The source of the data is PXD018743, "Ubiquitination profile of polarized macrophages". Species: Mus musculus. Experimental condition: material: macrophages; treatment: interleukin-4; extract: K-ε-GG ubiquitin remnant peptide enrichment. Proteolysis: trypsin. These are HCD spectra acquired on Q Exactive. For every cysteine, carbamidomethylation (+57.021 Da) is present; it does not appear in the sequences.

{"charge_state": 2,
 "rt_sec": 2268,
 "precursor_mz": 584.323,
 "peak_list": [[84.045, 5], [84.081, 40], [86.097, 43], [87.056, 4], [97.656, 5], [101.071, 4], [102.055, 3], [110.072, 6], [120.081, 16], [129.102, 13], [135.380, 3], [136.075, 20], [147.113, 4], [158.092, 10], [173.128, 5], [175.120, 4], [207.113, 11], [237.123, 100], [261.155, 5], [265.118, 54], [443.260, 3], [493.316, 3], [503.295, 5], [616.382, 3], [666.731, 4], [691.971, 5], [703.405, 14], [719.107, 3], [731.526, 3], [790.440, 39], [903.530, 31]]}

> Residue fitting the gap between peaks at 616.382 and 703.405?
With a residue mass of 87.032, serine (S) matches the gap of 87.023.

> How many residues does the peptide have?
Number of residues: 9.

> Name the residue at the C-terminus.
That is lysine (K).

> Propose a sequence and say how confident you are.
TYLSSLK(+114.04)NK (confidence 0.99)

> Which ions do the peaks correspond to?
84.08: K-NH3 immonium, 86.10: L/I immonium, 87.06: N immonium, 129.10: y1-H2O, 136.08: Y immonium, 147.11: y1, 237.12: a2, 261.16: y2, 265.12: b2, 443.26: y7-H2O 2+, 503.30: y3, 616.38: y4, 703.41: y5, 790.44: y6, 903.53: y7

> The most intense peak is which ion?
The ion a2 gives the peak at m/z 237.123; it corresponds to the first 2 residues (TY), charge 1+, minus CO.

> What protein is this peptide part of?
FYVE, RhoGEF and PH domain-containing protein 2 (Fgd2, Q8BY35), residues 70 to 78.